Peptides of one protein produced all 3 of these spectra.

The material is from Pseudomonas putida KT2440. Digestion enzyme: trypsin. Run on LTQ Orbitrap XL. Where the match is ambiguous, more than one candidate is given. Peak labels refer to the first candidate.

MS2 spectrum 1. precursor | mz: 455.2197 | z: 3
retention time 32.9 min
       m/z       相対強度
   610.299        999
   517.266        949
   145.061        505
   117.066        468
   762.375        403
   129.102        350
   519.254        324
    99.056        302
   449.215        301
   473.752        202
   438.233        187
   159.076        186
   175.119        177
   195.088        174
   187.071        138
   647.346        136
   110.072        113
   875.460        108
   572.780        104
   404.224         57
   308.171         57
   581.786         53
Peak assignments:
ion	m/z
y1	175.119
y3	404.224
y4	519.254
y5	647.346
y6	762.375
y7	875.460
y7²⁺	438.233
y8²⁺	473.752
y9²⁺	517.266
y10²⁺	581.786
y11²⁺	610.299
b2	145.061
y10-H2O²⁺	572.780
a2	117.066
p-H2O³⁺	449.215
internal-SA	159.076
internal-GE	187.071
Peptide candidates:
1. GSGESALDKDQTR: 0.99

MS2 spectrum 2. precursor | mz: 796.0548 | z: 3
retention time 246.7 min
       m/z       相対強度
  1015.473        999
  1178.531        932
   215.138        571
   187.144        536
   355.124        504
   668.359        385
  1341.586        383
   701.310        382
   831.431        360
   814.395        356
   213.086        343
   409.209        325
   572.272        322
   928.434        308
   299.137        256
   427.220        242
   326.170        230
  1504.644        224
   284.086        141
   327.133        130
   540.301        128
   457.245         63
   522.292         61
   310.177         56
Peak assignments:
ion	m/z
y2	310.177
y3	457.245
y4	572.272
y5	701.310
y6	814.395
y7	928.434
y8	1015.473
y9	1178.531
y10	1341.586
y11	1504.644
b2	215.138
b4	427.220
b5	540.301
b4-H2O	409.209
b5-H2O	522.292
a2	187.144
internal-PD	213.086
internal-YY-CO	299.137
internal-PDL	326.170
internal-YY	327.133
internal-PDLTLQ	668.359
Peptide candidates:
1. LTPDLTLQYYYSNLEDFYK: 0.99

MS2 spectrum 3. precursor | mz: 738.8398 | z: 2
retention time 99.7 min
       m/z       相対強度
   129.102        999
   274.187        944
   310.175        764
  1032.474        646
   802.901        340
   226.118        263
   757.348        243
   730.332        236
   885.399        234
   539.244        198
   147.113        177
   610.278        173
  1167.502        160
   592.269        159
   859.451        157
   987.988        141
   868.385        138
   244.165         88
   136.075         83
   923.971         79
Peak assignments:
ion	m/z
y1	147.113
y2	310.175
y5	539.244
y6	610.278
y7	757.348
y8	885.399
y9	1032.474
b5	592.269
b11	1167.502
y1-H2O	129.102
y8-NH3	868.385
p-NH3²⁺	730.332
immonium Y	136.075
Peptide candidates:
1. DSNKFQFAGGDYK: 0.99

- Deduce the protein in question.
  Outer-membrane porin E (oprE, Q88R99).

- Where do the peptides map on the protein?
  DSNKFQFAGGDYK (194-206), LTPDLTLQYYYSNLEDFYK (207-225), GSGESALDKDQTR (422-434).

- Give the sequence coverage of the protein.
  Of the 444 residues in the protein, the peptides cover 45, or 10%.